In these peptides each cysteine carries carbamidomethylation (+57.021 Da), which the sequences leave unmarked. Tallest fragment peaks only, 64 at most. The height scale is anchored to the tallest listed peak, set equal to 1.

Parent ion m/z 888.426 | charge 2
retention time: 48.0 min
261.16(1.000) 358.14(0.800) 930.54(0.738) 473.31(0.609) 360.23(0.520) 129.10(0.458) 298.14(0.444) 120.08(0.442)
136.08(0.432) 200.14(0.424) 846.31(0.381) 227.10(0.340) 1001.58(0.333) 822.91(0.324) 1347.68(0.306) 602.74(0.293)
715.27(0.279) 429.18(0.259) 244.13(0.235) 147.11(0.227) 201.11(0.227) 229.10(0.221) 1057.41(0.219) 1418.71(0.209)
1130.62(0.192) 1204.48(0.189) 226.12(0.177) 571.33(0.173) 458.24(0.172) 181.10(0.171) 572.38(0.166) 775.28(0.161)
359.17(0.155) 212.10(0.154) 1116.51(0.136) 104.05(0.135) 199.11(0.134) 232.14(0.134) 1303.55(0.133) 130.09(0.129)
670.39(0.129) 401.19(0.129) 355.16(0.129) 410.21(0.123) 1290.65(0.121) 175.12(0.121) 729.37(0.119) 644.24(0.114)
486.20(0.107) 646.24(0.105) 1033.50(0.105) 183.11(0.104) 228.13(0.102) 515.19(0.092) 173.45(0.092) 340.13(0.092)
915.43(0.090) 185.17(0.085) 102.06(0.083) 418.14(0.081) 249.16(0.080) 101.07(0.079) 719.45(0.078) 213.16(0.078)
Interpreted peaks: 261.16 y2; 358.14 b3; 930.54 y8; 473.31 y4; 360.23 y3; 129.10 y1-H2O; 298.14 PEA internal; 120.08 immonium F; 846.31 b8; 227.10 PE internal; 1001.58 y9; 822.91 y15++; 1347.68 y12; 429.18 b4; 244.13 y2-NH3; 147.11 y1; 201.11 a2; 229.10 b2; 1057.41 b10; 1418.71 y13; 1130.62 y10; 1204.48 b11; 571.33 PNFVL internal; 458.24 PNFV internal; 572.38 y5; 775.28 b7; 359.17 PNF internal; 212.10 PN internal; 104.05 immonium M; 199.11 PE-CO internal; 1303.55 b12; 130.09 y1-NH3; 670.39 PNFVLV internal; 401.19 a4; 355.16 PEAG internal; 1290.65 y11; 644.24 PEAGCE internal; 486.20 b5; 646.24 b6; 515.19 PEAGC internal; 340.13 b3-H2O; 185.17 VL-CO internal; 102.06 immonium E; 418.14 EAGC internal; 719.45 y6; 213.16 VL internal
Sequences that fit:
#1 MPEAGCEAPNFVLVNK [0.99]
Modifications: only the fixed ones; Calculated mass: 1774.8382 Da; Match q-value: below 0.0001; Precursor neutral mass: 1774.837 Da

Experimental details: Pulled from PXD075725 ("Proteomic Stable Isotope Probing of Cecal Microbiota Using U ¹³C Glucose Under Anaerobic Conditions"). Recorded for this sample: organism: mouse cecal microbiota; treatment: 100% U-13C glucose labelling; medium: deoxygenated M9 medium with 0.3 g/L sodium thioglycolate; setting: anaerobic incubation. Proteins were subjected to digestion with trypsin. How were the spectra acquired? On Orbitrap Fusion Lumos, using HCD.